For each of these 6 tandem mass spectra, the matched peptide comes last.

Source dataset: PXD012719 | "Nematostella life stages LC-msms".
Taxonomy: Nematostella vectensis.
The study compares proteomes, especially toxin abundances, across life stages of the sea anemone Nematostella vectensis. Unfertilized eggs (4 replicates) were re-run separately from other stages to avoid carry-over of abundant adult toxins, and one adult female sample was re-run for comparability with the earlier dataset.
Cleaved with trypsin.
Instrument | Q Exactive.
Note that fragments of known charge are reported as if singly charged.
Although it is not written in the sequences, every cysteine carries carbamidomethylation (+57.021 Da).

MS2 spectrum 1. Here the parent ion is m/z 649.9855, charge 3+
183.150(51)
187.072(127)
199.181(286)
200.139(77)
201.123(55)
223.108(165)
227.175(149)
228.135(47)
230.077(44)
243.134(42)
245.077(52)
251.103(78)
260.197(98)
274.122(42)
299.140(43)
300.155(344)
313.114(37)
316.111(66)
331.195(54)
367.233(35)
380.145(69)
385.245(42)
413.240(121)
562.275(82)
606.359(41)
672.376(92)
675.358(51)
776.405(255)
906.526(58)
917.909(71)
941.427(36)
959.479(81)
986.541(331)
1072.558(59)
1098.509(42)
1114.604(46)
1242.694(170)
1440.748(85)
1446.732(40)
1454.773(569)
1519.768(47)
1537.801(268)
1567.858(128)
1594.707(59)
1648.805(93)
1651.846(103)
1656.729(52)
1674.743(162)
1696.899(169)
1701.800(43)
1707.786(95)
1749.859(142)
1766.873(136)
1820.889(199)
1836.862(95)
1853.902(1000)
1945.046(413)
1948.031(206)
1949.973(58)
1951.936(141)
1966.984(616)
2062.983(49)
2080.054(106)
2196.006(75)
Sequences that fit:
- IGEEFEEQPITLSYHR (prob. 0.90)
PTMs: none
Molecular formula: C87H130N22O29
Mass error: -1.4 ppm
Source protein: ubiquitinyl hydrolase 1 (NEMVEDRAFT_v1g90769, A7RRA0)
Species: Nematostella vectensis
Precursor neutral mass: 1946.935 Da
Matched peaks: 562.275 = y4 | 675.358 = y5 | 776.405 = y6 | 986.541 = y8 | 1114.604 = y9 | 1519.768 = y12 | 1648.805 = y13 | 300.155 = b3

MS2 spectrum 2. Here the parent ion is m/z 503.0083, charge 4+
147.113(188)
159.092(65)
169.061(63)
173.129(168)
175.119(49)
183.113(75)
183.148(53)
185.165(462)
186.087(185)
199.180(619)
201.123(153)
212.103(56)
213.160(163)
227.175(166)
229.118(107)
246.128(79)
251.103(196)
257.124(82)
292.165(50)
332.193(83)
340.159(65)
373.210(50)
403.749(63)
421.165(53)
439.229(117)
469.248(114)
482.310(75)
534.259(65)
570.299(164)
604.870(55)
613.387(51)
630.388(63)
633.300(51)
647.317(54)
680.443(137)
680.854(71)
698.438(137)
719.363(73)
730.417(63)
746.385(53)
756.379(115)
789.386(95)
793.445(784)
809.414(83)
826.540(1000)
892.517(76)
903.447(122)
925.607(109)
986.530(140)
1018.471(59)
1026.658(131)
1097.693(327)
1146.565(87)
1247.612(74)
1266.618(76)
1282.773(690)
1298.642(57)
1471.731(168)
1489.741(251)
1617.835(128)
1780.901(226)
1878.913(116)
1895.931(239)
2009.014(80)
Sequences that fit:
- IDYKEITKDFWTHNAK (prob. 0.99)
PTMs: none
Molecular formula: C93H137N23O27
Mass error: -0.7 ppm
Source protein: Actin-interacting protein 1 (NEMVEDRAFT_v1g164461, A7RZB4)
Species: Nematostella vectensis
Precursor neutral mass: 2008.004 Da
Matched peaks: 147.113 = y1 | 332.193 = y3 | 469.248 = y4 | 570.299 = y5 | 756.379 = y6 | 903.447 = y7 | 1018.471 = y8 | 340.159 = y8+++ | 1146.565 = y9 | 1247.612 = y10 | 680.854 = y11++ | 1489.741 = y12 | 1617.835 = y13 | 809.414 = y13++ | 1780.901 = y14 | 1895.931 = y15 | 229.118 = b2 | 1471.731 = y12-H2O | 1878.913 = y15-NH3 | 201.123 = a2 | 2009.014 = precursor | 159.092 = Imm-W

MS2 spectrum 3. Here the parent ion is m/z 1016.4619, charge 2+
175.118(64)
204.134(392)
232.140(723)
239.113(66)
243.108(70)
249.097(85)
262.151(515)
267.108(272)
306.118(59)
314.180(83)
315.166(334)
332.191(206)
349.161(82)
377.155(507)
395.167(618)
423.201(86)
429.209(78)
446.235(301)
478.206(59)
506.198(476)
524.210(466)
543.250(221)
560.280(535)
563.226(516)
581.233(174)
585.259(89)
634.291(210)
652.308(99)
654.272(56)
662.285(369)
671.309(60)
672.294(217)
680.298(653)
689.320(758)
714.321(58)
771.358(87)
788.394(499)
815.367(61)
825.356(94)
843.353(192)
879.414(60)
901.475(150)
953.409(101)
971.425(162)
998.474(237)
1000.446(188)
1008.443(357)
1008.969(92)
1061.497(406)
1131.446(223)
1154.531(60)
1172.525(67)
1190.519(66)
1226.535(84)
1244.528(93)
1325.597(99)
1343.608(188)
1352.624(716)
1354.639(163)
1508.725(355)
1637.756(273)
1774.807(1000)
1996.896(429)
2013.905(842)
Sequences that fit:
- EQHEGVYQCIVENNQGK (prob. 0.99)
PTMs: only the fixed ones
Molecular formula: C84H130N26O31S
Mass error: -1.2 ppm
Source protein: Neuroglian (NEMVEDRAFT_v1g240518, A7RT95)
Species: Nematostella vectensis
Precursor neutral mass: 2030.909 Da
Matched peaks: 204.134 = y2 | 332.191 = y3 | 446.235 = y4 | 560.280 = y5 | 689.320 = y6 | 788.394 = y7 | 901.475 = y8 | 1061.497 = y9 | 1352.624 = y11 | 1508.725 = y13 | 1637.756 = y14 | 1774.807 = y15 | 395.167 = b3 | 524.210 = b4 | 581.233 = b5 | 680.298 = b6 | 843.353 = b7 | 971.425 = b8 | 1131.446 = b9 | 1244.528 = b10 | 1343.608 = b11 | 672.294 = b11++ | 314.180 = y3-H2O | 315.166 = y3-NH3 | 429.209 = y4-NH3 | 543.250 = y5-NH3 | 671.309 = y6-H2O | 771.358 = y7-NH3 | 1172.525 = y10-NH3 | 879.414 = y15-NH3++ | 377.155 = b3-H2O | 506.198 = b4-H2O | 563.226 = b5-H2O | 662.285 = b6-H2O | 825.356 = b7-H2O | 953.409 = b8-H2O | 1226.535 = b10-H2O | 1325.597 = b11-H2O | 652.308 = a6 | 815.367 = a7 | 239.113 = int(HE-CO) | 243.108 = int(NQ) | 249.097 = int(HE-H2O) | 267.108 = int(HE) | 423.201 = int(HEGV)

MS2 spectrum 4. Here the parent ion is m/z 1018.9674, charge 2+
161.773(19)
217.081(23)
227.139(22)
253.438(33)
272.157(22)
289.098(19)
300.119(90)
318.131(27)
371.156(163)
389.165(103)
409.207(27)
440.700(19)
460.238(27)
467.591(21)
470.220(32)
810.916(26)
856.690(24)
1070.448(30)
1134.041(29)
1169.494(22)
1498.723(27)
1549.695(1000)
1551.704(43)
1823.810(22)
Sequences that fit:
- SETAVPPWVGYNEEEAMK (prob. 0.90)
PTMs: none
Molecular formula: C90H133N21O31S
Mass error: +0.3 ppm
Source protein: BSD domain-containing protein (NEMVEDRAFT_v1g244186, A7SBU3)
Species: Nematostella vectensis
Precursor neutral mass: 2035.920 Da
Matched peaks: 1070.448 = y9 | 1169.494 = y10 | 1549.695 = y13 | 217.081 = b2 | 318.131 = b3 | 389.165 = b4 | 300.119 = b3-H2O | 371.156 = b4-H2O | 470.220 = b5-H2O | 272.157 = int(TAV)

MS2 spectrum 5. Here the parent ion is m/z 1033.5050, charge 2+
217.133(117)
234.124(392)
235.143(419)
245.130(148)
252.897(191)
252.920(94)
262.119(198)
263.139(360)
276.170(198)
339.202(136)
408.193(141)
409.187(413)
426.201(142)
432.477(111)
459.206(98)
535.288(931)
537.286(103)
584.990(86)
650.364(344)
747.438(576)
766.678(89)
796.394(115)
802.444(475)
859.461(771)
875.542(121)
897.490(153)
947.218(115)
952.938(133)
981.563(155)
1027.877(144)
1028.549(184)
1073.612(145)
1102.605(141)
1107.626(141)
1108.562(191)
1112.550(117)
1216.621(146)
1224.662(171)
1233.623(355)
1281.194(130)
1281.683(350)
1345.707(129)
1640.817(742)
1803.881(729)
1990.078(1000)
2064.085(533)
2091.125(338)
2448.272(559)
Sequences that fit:
- YVYPFYCTLGPGLPGSFK (prob. 0.90)
PTMs: only the fixed ones
Molecular formula: C101H140N20O25S
Mass error: -3.1 ppm
Source protein: Arrestin C-terminal-like domain-containing protein (NEMVEDRAFT_v1g232863, A7S8A9)
Species: Nematostella vectensis
Precursor neutral mass: 2064.995 Da
Matched peaks: 535.288 = y5 | 802.444 = y8 | 859.461 = y9 | 1073.612 = y11 | 1233.623 = y12 | 1640.817 = y15 | 1803.881 = y16 | 263.139 = b2 | 426.201 = b3 | 276.170 = y2-H2O | 1216.621 = y12-NH3 | 245.130 = b2-H2O | 408.193 = b3-H2O | 235.143 = a2

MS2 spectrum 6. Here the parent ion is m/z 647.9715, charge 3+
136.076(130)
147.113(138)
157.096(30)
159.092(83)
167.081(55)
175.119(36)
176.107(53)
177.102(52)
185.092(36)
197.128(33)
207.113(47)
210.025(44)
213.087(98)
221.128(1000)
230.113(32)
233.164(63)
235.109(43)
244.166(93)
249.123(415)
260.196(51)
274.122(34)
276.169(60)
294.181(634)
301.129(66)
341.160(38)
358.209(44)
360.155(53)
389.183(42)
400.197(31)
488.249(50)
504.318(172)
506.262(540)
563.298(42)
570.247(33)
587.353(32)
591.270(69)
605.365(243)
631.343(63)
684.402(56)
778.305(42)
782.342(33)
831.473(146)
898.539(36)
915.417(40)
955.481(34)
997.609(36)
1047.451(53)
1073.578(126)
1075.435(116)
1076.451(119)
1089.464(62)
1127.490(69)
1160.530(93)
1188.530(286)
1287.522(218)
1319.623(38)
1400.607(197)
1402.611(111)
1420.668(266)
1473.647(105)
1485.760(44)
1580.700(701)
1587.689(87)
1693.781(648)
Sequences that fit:
- TFICTENERDAVPDFK (prob. 0.90)
PTMs: only the fixed ones
Molecular formula: C84H128N22O29S
Mass error: -0.6 ppm
Source protein: phosphoenolpyruvate carboxykinase (GTP) (NEMVEDRAFT_v1g103590, A7S418)
Species: Nematostella vectensis
Precursor neutral mass: 1940.893 Da
Matched peaks: 147.113 = y1 | 294.181 = y2 | 506.262 = y4 | 1319.623 = y11 | 1420.668 = y12 | 1580.700 = y13 | 1693.781 = y14 | 249.123 = b2 | 276.169 = y2-H2O | 488.249 = y4-H2O | 782.342 = y13-NH3++ | 221.128 = a2 | 185.092 = int(PD-CO) | 197.128 = int(VP) | 213.087 = int(PD) | 274.122 = int(IC) | 360.155 = int(PDF) | 400.197 = int(NER)